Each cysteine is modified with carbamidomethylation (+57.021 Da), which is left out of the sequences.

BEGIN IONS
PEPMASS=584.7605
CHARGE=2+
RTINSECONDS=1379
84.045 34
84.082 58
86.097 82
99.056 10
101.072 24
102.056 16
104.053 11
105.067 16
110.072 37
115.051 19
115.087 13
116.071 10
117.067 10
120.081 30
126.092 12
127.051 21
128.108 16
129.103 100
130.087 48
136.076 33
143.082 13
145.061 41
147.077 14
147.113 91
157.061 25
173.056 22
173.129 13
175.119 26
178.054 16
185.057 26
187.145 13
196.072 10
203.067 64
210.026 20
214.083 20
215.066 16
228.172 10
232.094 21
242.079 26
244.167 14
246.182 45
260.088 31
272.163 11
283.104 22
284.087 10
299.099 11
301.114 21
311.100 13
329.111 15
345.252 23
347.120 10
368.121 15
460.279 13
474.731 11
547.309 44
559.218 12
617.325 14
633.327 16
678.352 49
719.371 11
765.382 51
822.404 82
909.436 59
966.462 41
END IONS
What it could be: {"SN[Deamidated]GSGSMSDVVK": "fairly high"}
Formula: C45H77N13O21S | Intensity explained: 59% | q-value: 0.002 | Protein's organism: Gibberella zeae | Residues whose order the peaks leave open: S1-N2
Fragment assignments:
84.082 → K-17 immonium
104.053 → M immonium
117.067 → internal-GS-28
127.051 → internal-GS-18
129.103 → y1-18
130.087 → y1-17
145.061 → internal-GS
147.113 → y1
173.056 → internal-N[Deamidated]G
185.057 → b2-18
203.067 → b2
228.172 → y2-18
232.094 → a3
242.079 → b3-18
246.182 → y2
260.088 → b3
329.111 → b4-18
345.252 → y3
347.120 → b4
460.279 → y4
474.731 → y10-18^2
547.309 → y5
678.352 → y6
765.382 → y7
822.404 → y8
909.436 → y9
966.462 → y10

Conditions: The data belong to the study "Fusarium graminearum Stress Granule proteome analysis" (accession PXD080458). The biological material was derived from Fusarium graminearum. Experimental condition: extract: stress granule-enriched fraction. The protein sample was treated with trypsin for digestion. What were the spectra measured on? Q Exactive.